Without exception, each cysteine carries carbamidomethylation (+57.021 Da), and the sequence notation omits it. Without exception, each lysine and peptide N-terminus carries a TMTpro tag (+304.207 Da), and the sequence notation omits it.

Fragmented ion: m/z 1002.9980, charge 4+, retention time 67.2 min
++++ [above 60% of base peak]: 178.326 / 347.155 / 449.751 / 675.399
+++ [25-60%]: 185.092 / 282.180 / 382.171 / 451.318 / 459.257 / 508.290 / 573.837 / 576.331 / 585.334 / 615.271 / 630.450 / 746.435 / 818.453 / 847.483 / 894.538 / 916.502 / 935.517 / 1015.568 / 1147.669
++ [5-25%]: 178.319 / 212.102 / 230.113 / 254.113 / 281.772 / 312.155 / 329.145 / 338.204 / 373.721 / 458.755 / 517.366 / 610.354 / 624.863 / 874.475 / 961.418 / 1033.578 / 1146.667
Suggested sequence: AEAVATSVLTQMADQSTEPALSQIVMAPSSQSQPSGS
Assignment confidence: low
Measured neutral mass: 4007.963 Da
Identified fragments: 347.155 (y4) | 961.418 (y10) | 576.331 (b3) | 675.399 (b4) | 746.435 (b5) | 847.483 (b6) | 1033.578 (b8) | 1146.667 (b9) | 329.145 (y4-H2O) | 916.502 (b7-H2O) | 1015.568 (b8-H2O) | 282.180 (internal-PAL) | 610.354 (internal-PALSQI) | 615.271 (internal-PSSQSQ)

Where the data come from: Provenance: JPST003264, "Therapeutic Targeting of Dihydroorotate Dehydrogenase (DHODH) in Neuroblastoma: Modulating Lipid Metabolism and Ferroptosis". The sample comes from Homo sapiens. The study tests whether the multi-kinase inhibitor Regorafenib acts through DHODH inhibition in neuroblastoma. Proteomes of SK-N-BE(2)C cells treated with Regorafenib or DMSO were compared with DHODH shRNA knockdown and LacZ control cells, three biological replicates each. All samples were multiplexed in one TMTpro 18-plex set and fractionated. Cells lysed in SDC/SLS phase-transfer buffer, reduced, alkylated, Lys-C/trypsin digested, TMTpro 18-plex labelled, pooled, high-pH reversed-phase fractionated into 8 fractions; nano-LC C18 50 min gradient, Orbitrap Fusion Lumos DDA HCD MS2. The sample: strain: SK-N-BE(2)C; material: cells; medium: DMEM with 10% fetal bovine serum; mixed conditions: Regorafenib vs DMSO vehicle, DHODH shRNA knockdown vs LacZ control; fraction: fraction 7. The sample was digested using trypsin. Which instrument and fragmentation? Orbitrap Fusion Lumos and HCD.